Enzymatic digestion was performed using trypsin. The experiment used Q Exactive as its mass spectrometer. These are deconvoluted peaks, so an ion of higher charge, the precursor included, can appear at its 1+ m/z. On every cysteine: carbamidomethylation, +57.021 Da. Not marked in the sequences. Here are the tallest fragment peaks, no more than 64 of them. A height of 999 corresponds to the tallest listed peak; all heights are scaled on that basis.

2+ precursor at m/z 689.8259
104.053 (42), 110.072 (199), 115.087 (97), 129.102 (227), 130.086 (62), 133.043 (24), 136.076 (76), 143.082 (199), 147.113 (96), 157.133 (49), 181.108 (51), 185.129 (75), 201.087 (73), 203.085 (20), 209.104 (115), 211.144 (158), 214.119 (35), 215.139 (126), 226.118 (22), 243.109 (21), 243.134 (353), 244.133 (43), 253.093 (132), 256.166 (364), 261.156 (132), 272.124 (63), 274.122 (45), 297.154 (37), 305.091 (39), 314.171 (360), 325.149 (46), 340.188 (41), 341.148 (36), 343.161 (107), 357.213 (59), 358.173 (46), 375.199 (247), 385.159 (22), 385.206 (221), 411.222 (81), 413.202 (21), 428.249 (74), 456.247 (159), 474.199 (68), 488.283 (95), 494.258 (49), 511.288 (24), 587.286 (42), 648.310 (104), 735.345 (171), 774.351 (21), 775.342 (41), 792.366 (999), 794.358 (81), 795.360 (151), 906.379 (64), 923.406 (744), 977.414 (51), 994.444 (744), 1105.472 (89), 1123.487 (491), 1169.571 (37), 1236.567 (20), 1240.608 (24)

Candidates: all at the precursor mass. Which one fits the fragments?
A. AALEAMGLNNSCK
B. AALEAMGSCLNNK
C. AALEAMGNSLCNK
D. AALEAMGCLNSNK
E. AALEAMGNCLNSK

Candidate B.

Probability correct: 99%
Peak identities:
104.053  imm(M)
115.087  a2+
129.102  y1-H2O+
130.086  y1-NH3+
133.043  imm(C(cam))
143.082  b2+
147.113  y1+
157.133  int. AL-CO
185.129  int. AL
201.087  int. EA
203.085  int. AM
215.139  int. LE-CO
243.134  int. LE
244.133  y2-NH3+
256.166  b3+
261.156  y2+
274.122  int. CL
305.091  int. GSC
314.171  int. ALE
357.213  a4+
358.173  y3-NH3+
375.199  y3+
385.206  b4+
428.249  a5+
456.247  b5+
488.283  y4+
587.286  b6+
648.310  y5+
735.345  y6+
774.351  y7-H2O+
775.342  y7-NH3+
792.366  y7+
906.379  y8-NH3+
923.406  y8+
977.414  y9-NH3+
994.444  y9+
1105.472  y10-H2O+
1123.487  y10+
1236.567  y11+